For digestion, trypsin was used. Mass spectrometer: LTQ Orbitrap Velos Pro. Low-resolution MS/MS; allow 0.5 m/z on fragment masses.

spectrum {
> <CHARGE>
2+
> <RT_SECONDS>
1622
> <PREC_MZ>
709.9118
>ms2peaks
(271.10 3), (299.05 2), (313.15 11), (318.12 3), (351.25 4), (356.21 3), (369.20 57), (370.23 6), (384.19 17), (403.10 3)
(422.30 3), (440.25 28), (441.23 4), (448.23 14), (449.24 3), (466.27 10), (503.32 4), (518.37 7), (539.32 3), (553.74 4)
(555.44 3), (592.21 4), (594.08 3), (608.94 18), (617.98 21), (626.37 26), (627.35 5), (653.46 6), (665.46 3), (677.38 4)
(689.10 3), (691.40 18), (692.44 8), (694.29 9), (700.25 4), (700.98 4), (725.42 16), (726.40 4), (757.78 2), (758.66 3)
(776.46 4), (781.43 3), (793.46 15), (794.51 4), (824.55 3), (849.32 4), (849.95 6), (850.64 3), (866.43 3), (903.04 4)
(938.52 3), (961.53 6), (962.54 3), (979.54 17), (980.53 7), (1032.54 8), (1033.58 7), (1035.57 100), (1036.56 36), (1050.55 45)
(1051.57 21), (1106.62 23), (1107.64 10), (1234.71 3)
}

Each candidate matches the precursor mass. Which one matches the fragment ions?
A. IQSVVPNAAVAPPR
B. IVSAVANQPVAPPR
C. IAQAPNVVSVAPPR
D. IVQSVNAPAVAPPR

IAQAPNVVSVAPPR, option C. Tally of matched b and y ions: 6 for A, 6 for B, 20 for C and 6 for D.

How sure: firm, 99%
Ions assigned: [(313.15, "b3"), (351.25, "y3-H2O"), (356.21, "a4"), (369.20, "y3"), (370.23, "y3 isotope"), (384.19, "b4"), (422.30, "y4-H2O"), (440.25, "y4"), (441.23, "y4 isotope"), (518.37, "y10++"), (539.32, "y5"), (608.94, "y12-H2O++"), (617.98, "y12++"), (626.37, "y6"), (627.35, "y6 isotope"), (653.46, "y13++"), (677.38, "b7-NH3"), (694.29, "b7"), (700.98, "parent-H2O++"), (725.42, "y7"), (726.40, "y7 isotope"), (776.46, "b8-NH3"), (793.46, "b8"), (794.51, "b8 isotope"), (824.55, "y8"), (938.52, "y9"), (961.53, "b10-H2O"), (979.54, "b10"), (980.53, "b10 isotope"), (1032.54, "b11-H2O"), (1035.57, "y10"), (1036.56, "y10 isotope"), (1050.55, "b11"), (1051.57, "b11 isotope"), (1106.62, "y11"), (1107.64, "y11 isotope"), (1234.71, "y12")]